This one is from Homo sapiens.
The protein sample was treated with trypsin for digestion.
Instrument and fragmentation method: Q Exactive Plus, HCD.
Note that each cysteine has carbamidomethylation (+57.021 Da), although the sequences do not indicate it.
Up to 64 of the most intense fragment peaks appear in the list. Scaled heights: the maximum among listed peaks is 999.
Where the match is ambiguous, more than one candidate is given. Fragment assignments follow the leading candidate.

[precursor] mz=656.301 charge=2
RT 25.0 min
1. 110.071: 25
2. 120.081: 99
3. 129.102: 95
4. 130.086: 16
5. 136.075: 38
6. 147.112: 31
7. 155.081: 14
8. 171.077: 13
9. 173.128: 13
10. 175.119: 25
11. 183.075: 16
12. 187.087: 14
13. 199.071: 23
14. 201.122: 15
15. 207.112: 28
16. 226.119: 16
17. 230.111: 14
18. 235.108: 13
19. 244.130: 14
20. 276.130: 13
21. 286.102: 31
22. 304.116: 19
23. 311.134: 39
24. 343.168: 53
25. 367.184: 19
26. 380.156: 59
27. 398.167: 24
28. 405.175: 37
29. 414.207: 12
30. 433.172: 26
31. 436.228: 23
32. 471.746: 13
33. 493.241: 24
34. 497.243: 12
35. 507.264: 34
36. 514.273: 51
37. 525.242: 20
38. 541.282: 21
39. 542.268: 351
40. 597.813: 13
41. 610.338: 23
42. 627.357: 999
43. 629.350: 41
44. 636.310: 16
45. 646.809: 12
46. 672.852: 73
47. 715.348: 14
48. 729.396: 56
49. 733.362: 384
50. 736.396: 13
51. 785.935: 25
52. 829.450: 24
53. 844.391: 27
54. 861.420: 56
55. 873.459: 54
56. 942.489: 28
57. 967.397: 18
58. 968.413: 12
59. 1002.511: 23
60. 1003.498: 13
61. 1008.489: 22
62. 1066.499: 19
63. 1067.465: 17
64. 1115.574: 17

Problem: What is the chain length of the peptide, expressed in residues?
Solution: Its length is 12 residues.

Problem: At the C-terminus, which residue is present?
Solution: R (arginine).

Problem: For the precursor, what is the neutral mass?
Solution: The neutral mass is 1310.587 Da, from (m/z − 1.00728) × 2.

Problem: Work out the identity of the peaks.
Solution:
175.119  y1 +R
436.228  y4 +GFG
507.264  y5 +A
636.310  y6 +E
733.362  y7 +P
367.184  y7²⁺
861.420  y8 +Q
1008.489  y9 +F
304.116  b3 +ESS
715.348  y7-H2O
844.391  y8-NH3
199.071  b2-H2O
286.102  b3-H2O
433.172  b4-H2O
405.175  internal EAGF
120.081  imm. F

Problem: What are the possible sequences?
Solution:
1. ESSFQPEAGFGR - 99%

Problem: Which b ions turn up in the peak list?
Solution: b3.